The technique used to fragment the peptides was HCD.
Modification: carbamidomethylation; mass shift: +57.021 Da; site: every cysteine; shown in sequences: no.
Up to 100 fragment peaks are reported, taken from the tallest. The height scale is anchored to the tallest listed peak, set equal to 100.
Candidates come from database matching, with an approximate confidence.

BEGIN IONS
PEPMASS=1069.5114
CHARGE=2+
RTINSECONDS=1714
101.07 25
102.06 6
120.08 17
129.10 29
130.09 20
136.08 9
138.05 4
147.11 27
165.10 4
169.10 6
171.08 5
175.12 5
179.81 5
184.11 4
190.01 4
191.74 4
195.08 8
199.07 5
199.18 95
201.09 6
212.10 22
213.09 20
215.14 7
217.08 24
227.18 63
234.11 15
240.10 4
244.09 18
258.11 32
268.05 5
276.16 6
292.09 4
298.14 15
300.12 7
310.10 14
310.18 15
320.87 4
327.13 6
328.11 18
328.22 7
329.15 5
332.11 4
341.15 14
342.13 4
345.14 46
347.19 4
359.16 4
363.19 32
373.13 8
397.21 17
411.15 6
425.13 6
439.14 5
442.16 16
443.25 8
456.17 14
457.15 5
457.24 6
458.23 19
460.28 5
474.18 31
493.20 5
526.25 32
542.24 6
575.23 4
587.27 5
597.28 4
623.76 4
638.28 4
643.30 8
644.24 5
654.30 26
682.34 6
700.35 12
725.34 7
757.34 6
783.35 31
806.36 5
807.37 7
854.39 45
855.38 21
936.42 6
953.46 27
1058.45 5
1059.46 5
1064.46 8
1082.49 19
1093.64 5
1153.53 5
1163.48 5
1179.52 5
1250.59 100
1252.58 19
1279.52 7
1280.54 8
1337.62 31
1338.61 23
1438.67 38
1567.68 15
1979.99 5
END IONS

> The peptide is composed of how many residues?
19 amino acid residues.

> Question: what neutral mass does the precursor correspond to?
2137.008 Da, found by subtracting 1.00728 from the m/z and multiplying the difference by 2.

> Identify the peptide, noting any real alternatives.
IITDQETSPAEVAEQYSEK
ID confidence: secure

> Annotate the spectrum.
mz,ion
101.07,Q immonium
102.06,E immonium
129.10,y1-H2O
130.09,y1-NH3
136.08,Y immonium
147.11,y1
169.10,internal-PA
199.07,internal-TD-H2O
199.18,a2
201.09,internal-AE
215.14,internal-IT
217.08,internal-TD
227.18,b2
240.10,internal-QE-H2O
244.09,internal-DQ
258.11,internal-QE
276.16,y2
298.14,internal-PAE
327.13,internal-TDQ-H2O
328.22,b3
329.15,internal-AEQ
345.14,internal-TDQ
363.19,y3
373.13,internal-DQE
397.21,internal-PAEV
443.25,b4
458.23,internal-ITDQ
474.18,internal-TDQE
526.25,y4
654.30,y5
682.34,b6-H2O
700.35,b6
783.35,y6
854.39,y7
936.42,y8-NH3
953.46,y8
1082.49,y9
1153.53,y10
1250.59,y11
1337.62,y12
1438.67,y13

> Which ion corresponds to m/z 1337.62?
Ion: y12. m/z: 1337.62. Corresponds to the last 12 residues (SPAEVAEQYSEK), charge 1+.

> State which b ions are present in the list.
b2, b3, b4 and b6.

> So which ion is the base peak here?
m/z 1250.59 represents y11, namely the last 11 residues (PAEVAEQYSEK), charge 1+.